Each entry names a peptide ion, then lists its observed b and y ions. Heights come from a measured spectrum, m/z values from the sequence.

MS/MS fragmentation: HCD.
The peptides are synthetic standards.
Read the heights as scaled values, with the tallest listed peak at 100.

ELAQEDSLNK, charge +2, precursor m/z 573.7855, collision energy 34
  147.113 | 53 = y1
  243.134 | 46 = b2
  261.156 | 50 = y2
  417.204 | 9 = y7++
  461.272 | 30 = y4
  576.299 | 56 = y5
  705.341 | 100 = y6
  833.400 | 51 = y7
  904.437 | 94 = y8

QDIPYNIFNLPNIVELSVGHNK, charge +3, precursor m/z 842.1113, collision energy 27
  147.113 | 4 = y1
  244.093 | 30 = b2
  261.156 | 18 = y2
  357.177 | 97 = b3
  398.215 | 7 = y3
  455.236 | 27 = y4
  491.769 | 13 = y9++
  548.311 | 6 = y10++
  554.305 | 13 = y5
  617.293 | 8 = b5
  641.337 | 38 = y6
  653.859 | 100 = y12++
  710.401 | 22 = y13++
  731.336 | 18 = b6
  754.421 | 29 = y7
  767.423 | 14 = y14++
  840.957 | 68 = y15++
  844.420 | 53 = b7
  883.463 | 56 = y8
  897.499 | 21 = y16++
  954.521 | 24 = y17++
  982.532 | 55 = y9
  991.488 | 16 = b8
  1036.052 | 7 = y18++
  1084.579 | 97 = y19++
  1095.616 | 11 = y10
  1105.531 | 21 = b9
  1198.634 | 5 = y21++
  1209.659 | 12 = y11
  1218.615 | 25 = b10
  1306.711 | 95 = y12
  1419.795 | 7 = y13
  1429.711 | 8 = b12
  1533.838 | 10 = y14
  1680.907 | 6 = y15

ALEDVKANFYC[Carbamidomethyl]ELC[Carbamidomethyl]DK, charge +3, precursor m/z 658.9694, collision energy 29
  147.113 | 14 = y1
  185.128 | 74 = b2
  262.140 | 18 = y2
  314.171 | 7 = b3
  412.667 | 9 = y6++
  422.170 | 40 = y3
  429.198 | 6 = b4
  494.199 | 6 = y7++
  528.266 | 11 = b5
  535.254 | 34 = y4
  567.733 | 1 = y8++
  656.361 | 2 = b6
  664.297 | 36 = y5
  724.321 | 42 = y11++
  727.398 | 4 = b7
  773.855 | 40 = y12++
  824.328 | 84 = y6
  831.369 | 37 = y13++
  841.441 | 14 = b8
  895.890 | 100 = y14++
  952.432 | 5 = y15++
  987.391 | 36 = y7
  988.510 | 13 = b9
  1134.459 | 14 = y8
  1151.573 | 3 = b10
  1248.502 | 23 = y9
  1319.539 | 32 = y10
  1447.634 | 6 = y11

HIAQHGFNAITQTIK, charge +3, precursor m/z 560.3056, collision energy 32
  147.113 | 44 = y1
  251.150 | 51 = b2
  260.197 | 16 = y2
  294.156 | 54 = b5++
  322.187 | 5 = b3
  322.667 | 100 = b6++
  361.245 | 15 = y3
  396.201 | 18 = b7++
  450.246 | 46 = b4
  453.222 | 55 = b8++
  488.741 | 89 = b9++
  489.303 | 4 = y4
  545.283 | 33 = b10++
  587.305 | 26 = b5
  590.351 | 45 = y5
  595.807 | 19 = b11++
  615.336 | 28 = y11++
  644.326 | 8 = b6
  659.836 | 11 = b12++
  679.365 | 3 = y12++
  703.435 | 29 = y6
  710.360 | 8 = b13++
  714.883 | 39 = y13++
  771.425 | 28 = y14++
  774.472 | 25 = y7
  791.395 | 4 = b7
  888.515 | 36 = y8
  976.475 | 6 = b9
  1035.583 | 16 = y9
  1089.559 | 10 = b10
  1092.605 | 24 = y10
  1229.664 | 5 = y11

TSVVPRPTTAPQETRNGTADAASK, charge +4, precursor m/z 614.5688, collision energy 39
  147.113 | 59 = y1
  189.087 | 60 = b2
  234.145 | 100 = y2
  288.155 | 17 = b3
  305.182 | 25 = y3
  376.219 | 48 = y4
  482.571 | 6 = y14+++
  491.246 | 5 = y5
  546.276 | 17 = y11++
  562.283 | 5 = y6
  618.341 | 4 = b12++
  674.826 | 11 = y13++
  690.351 | 66 = y20+++
  717.698 | 4 = b21+++
  720.352 | 7 = y8
  723.373 | 64 = y21+++
  756.396 | 42 = y22+++
  785.407 | 20 = y23+++
  834.395 | 7 = y9
  896.969 | 52 = b17++
  908.445 | 20 = y18++
  947.492 | 36 = b18++
  983.011 | 6 = b19++
  990.496 | 35 = y10
  1010.563 | 8 = b10

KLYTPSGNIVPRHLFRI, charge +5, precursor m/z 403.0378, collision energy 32
  132.102 | 10 = y1
  242.186 | 11 = b2
  288.203 | 2 = y2
  313.528 | 1 = y7+++
  374.205 | 3 = b7++
  405.250 | 18 = b3
  421.261 | 2 = y6++
  435.271 | 6 = y3
  469.788 | 100 = y7++
  502.628 | 3 = y13+++
  506.297 | 10 = b4
  519.322 | 33 = y8++
  548.355 | 3 = y4
  575.864 | 15 = y9++
  632.885 | 10 = y10++
  661.396 | 21 = y11++
  685.414 | 6 = y5
  704.912 | 38 = y12++
  861.446 | 2 = b8

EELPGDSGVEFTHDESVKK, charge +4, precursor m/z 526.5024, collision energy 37
  147.113 | 100 = y1
  259.092 | 54 = b2
  275.208 | 42 = y2
  372.177 | 20 = b3
  421.722 | 23 = y7++
  461.308 | 12 = y4
  472.246 | 28 = y8++
  545.780 | 35 = y9++
  577.944 | 22 = y16+++
  590.351 | 16 = y5
  610.301 | 65 = y10++
  641.278 | 10 = b6
  659.836 | 15 = y11++
  688.346 | 31 = y12++
  705.378 | 36 = y6
  731.862 | 11 = y13++
  785.331 | 16 = b8
  817.886 | 14 = y15++
  842.437 | 40 = y7
  943.484 | 21 = y8
  1090.553 | 15 = y9

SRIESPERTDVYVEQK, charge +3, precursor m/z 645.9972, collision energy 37
  147.113 | 21 = y1
  244.140 | 8 = b2
  275.171 | 9 = y2
  335.680 | 1 = b6++
  357.224 | 1 = b3
  404.214 | 3 = y3
  478.251 | 6 = b8++
  486.267 | 15 = b4
  503.282 | 2 = y4
  528.775 | 2 = b9++
  573.299 | 9 = b5
  586.289 | 100 = b10++
  635.823 | 40 = b11++
  666.346 | 2 = y5
  670.352 | 1 = b6
  682.346 | 1 = y11++
  717.355 | 71 = b12++
  725.862 | 1 = y12++
  765.414 | 2 = y6
  766.889 | 30 = b13++
  790.384 | 1 = y13++
  799.394 | 7 = b7
  831.410 | 51 = b14++
  846.926 | 1 = y14++
  880.441 | 1 = y7
  895.439 | 8 = b15++

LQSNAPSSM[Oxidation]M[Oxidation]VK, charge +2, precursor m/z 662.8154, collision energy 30
  147.113 | 16 = y1
  242.150 | 60 = b2
  329.182 | 8 = b3
  406.188 | 11 = y7++
  514.262 | 15 = b5
  540.252 | 4 = y4
  627.284 | 6 = y5
  811.369 | 100 = y7
  882.406 | 21 = y8
  996.449 | 12 = y9
  1083.481 | 51 = y10

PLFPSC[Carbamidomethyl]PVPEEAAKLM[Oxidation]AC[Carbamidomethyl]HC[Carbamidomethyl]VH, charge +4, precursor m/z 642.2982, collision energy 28
  156.077 | 13 = y1
  211.144 | 11 = b2
  255.145 | 3 = y2
  358.213 | 9 = b3
  415.176 | 3 = y3
  455.265 | 2 = b4
  542.297 | 4 = b5
  552.235 | 3 = y4
  556.915 | 25 = y14+++
  621.781 | 2 = y10++
  622.288 | 1 = y16+++
  657.299 | 4 = y11++
  675.632 | 1 = y17+++
  702.328 | 59 = b6
  721.820 | 9 = y12++
  736.993 | 4 = y19+++
  783.302 | 3 = y6
  786.016 | 2 = y20+++
  786.342 | 10 = y13++
  799.381 | 1 = b7
  804.372 | 5 = b21+++
  834.868 | 100 = y14++
  884.402 | 1 = y15++
  898.449 | 7 = b8
  930.338 | 4 = y7
  932.929 | 5 = y16++
  1043.422 | 4 = y8
  1171.517 | 2 = y9
  1242.554 | 1 = y10

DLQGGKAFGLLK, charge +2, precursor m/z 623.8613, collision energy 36
  147.113 | 66 = y1
  229.118 | 42 = b2
  260.197 | 51 = y2
  357.177 | 10 = b3
  373.281 | 6 = y3
  414.198 | 5 = b4
  430.302 | 30 = y4
  445.777 | 8 = y9++
  471.220 | 2 = b5
  509.806 | 9 = y10++
  566.348 | 8 = y11++
  577.371 | 36 = y5
  599.315 | 2 = b6
  648.408 | 39 = y6
  670.352 | 9 = b7
  776.503 | 9 = y7
  833.524 | 20 = y8
  874.442 | 14 = b9
  890.546 | 100 = y9
  987.526 | 10 = b10
  1018.604 | 15 = y10

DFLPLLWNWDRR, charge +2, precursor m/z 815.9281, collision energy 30
  175.119 | 14 = y1
  263.103 | 23 = b2
  331.220 | 48 = y2
  376.187 | 7 = b3
  473.239 | 4 = b4
  523.270 | 4 = y7++
  586.324 | 5 = b5
  628.338 | 37 = y9++
  684.880 | 8 = y10++
  699.408 | 6 = b6
  746.369 | 2 = y5
  758.415 | 100 = y11++
  885.487 | 5 = b7
  932.449 | 4 = y6
  1045.533 | 1 = y7
  1185.609 | 1 = b9
  1255.669 | 7 = y9
  1300.636 | 4 = b10
  1456.737 | 4 = b11